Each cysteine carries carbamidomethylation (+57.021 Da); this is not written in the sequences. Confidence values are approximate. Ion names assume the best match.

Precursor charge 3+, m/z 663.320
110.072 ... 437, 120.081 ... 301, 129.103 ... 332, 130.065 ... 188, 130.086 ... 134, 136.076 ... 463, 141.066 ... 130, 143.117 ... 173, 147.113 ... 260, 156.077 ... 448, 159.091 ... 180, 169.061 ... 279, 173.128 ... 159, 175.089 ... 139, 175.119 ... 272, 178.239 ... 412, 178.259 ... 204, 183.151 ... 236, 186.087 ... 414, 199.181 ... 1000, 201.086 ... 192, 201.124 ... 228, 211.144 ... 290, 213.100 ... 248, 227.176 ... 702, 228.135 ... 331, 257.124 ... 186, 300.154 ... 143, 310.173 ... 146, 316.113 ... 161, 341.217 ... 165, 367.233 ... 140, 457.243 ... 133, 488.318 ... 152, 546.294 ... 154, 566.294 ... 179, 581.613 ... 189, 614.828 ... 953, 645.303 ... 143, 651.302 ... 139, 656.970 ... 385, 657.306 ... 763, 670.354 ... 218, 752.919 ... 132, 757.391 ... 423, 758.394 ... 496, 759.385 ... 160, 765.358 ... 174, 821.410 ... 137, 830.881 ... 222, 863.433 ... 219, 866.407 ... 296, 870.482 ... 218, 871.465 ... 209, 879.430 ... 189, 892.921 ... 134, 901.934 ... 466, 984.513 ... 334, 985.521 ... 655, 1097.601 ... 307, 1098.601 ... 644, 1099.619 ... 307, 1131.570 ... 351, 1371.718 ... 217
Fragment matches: -
Best hit: not identified
Measured neutral mass: 1986.938 Da

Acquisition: Organism(s): Moorella thermoacetica ATCC 39073. Sample details: strain: ATCC 39073. Proteins were subjected to digestion with trypsin. Instrument = Orbitrap Fusion Lumos; fragmentation = HCD.